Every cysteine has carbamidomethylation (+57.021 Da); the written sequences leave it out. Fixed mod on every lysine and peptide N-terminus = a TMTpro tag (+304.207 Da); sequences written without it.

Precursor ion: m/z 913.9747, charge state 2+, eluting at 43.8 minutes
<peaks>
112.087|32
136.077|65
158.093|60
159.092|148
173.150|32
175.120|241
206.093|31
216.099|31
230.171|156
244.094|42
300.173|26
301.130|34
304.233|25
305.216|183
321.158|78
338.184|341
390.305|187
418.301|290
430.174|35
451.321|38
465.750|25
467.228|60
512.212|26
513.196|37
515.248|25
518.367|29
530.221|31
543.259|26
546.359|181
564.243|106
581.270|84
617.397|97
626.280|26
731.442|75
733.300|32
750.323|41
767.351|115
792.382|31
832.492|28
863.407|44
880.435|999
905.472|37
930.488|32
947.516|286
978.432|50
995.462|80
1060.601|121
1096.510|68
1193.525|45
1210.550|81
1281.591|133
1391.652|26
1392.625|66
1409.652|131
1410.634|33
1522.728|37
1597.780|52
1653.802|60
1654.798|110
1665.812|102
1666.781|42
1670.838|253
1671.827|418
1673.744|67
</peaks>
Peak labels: 175.120 is y1, 338.184 is y2, 467.228 is y3, 581.270 is y4, 767.351 is y5, 880.435 is y6, 995.462 is y7, 1096.510 is y8, 1210.550 is y9, 1281.591 is y10, 1409.652 is y11, 418.301 is b1, 546.359 is b2, 617.397 is b3, 731.442 is b4, 832.492 is b5, 947.516 is b6, 1060.601 is b7, 158.093 is y1-NH3, 321.158 is y2-NH3, 564.243 is y4-NH3, 750.323 is y5-NH3, 863.407 is y6-NH3, 978.432 is y7-NH3, 1193.525 is y9-NH3, 1391.652 is y11-H2O, 1392.625 is y11-NH3, 930.488 is b6-NH3, 390.305 is a1, 518.367 is a2, 216.099 is NT internal, 244.094 is NE internal, 300.173 is LW internal, 301.130 is WN internal, 430.174 is WNE internal, 543.259 is LWNE internal, 112.087 is immonium R-NH3, 136.077 is immonium Y, 159.092 is immonium W, 305.216 is cleaved tag
Proposed peptide: LQANTDLWNEYR [99%]
Mass error: +3.6 ppm
Matched intensity: 74%
Cleavages seen: 11 of 11
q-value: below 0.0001
Protein: EPM2A-interacting protein 1 (Epm2aip1, Q8VEH5)
Location: 511-522
Taxon: Mus musculus
Order taken from the database: none

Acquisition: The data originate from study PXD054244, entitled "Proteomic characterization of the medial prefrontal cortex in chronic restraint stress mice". The sample analysed here came from Mus musculus. Recorded for this sample: material: medial prefrontal cortex. Digestion protease: trypsin. Acquisition was done on Orbitrap Fusion Lumos.